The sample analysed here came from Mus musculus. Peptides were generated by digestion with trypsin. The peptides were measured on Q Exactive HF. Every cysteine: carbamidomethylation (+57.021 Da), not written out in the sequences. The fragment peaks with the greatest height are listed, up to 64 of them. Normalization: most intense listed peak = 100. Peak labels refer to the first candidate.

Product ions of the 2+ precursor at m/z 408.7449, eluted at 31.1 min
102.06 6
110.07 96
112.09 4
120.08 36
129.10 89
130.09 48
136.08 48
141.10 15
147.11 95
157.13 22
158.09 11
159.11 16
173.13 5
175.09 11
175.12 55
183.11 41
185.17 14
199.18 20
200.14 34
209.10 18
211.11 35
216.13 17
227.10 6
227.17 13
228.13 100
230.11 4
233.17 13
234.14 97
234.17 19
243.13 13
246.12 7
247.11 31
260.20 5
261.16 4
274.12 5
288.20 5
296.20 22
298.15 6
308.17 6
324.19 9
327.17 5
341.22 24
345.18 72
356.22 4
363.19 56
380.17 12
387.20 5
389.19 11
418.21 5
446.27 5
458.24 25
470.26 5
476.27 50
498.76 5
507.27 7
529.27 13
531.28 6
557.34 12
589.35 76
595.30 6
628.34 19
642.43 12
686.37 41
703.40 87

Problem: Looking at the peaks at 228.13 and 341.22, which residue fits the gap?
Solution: Observed difference: 113.09. Matching residue: leucine or isoleucine (L/I). Residue mass: 113.08.

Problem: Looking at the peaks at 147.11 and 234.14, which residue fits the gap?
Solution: Difference 87.03, in line with serine (S) (residue mass 87.03).

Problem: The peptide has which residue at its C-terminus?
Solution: Lysine (K)

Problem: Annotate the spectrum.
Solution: 147.11 [y_1+ +K]; 234.14 [y_2+ +S]; 363.19 [y_3+ +E]; 476.27 [y_4+ +L]; 589.35 [y_5+ +L]; 703.40 [y_7+ +GG]; 228.13 [b_3+ +LGG]; 341.22 [b_4+ +L]; 129.10 [y_1-H2O+]; 130.09 [y_1-NH3+]; 216.13 [y_2-H2O+]; 345.18 [y_3-H2O+]; 686.37 [y_7-NH3+]; 200.14 [a_3+]; 199.18 [internal LL-CO]; 227.17 [internal LL]; 243.13 [internal LE]; 102.06 [immonium E]

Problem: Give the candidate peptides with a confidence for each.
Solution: LGGLLESK
Match probability: 95%
Close rivals: -

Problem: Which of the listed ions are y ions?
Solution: y1, y2, y3, y4, y5 and y7.

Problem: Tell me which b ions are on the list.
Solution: b3 and b4.